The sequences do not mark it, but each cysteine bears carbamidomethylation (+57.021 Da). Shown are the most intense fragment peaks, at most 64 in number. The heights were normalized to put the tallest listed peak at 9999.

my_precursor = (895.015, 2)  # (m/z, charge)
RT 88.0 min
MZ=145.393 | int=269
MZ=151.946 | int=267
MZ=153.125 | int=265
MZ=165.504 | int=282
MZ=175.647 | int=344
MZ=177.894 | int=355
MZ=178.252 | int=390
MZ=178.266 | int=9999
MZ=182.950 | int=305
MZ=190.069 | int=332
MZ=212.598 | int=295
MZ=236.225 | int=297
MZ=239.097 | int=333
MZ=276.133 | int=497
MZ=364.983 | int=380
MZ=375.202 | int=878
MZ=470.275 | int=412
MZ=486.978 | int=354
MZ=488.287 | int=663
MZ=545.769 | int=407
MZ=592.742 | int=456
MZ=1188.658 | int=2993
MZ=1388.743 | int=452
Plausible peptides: {"QFVLIPIGSLSWTTVK": "90%"}
Chemical formula: C86H137N19O22 | Bonds covered: 4 of 15 | Protein match: NADH dehydrogenase [ubiquinone] 1 alpha subcomplex subunit 9, mitochondrial (NDUFA9, A0A096MT44) | Residues: 222-237 | Measured neutral mass: 1788.015 Da | Residues whose order the peaks leave open: Q1-F2, P6-K16
Annotation:
b2+	276.133
b3+	375.202
b4-H2O+	470.275
b4+	488.287
y11+	1188.658

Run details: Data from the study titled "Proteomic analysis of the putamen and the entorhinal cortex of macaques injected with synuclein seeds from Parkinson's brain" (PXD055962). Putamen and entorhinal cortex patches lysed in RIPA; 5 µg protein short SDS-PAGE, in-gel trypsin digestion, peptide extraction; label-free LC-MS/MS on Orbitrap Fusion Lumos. Conditions of this sample: organism: Papio (baboon). The digesting enzyme was trypsin. Instrument: Orbitrap Fusion Lumos, HCD.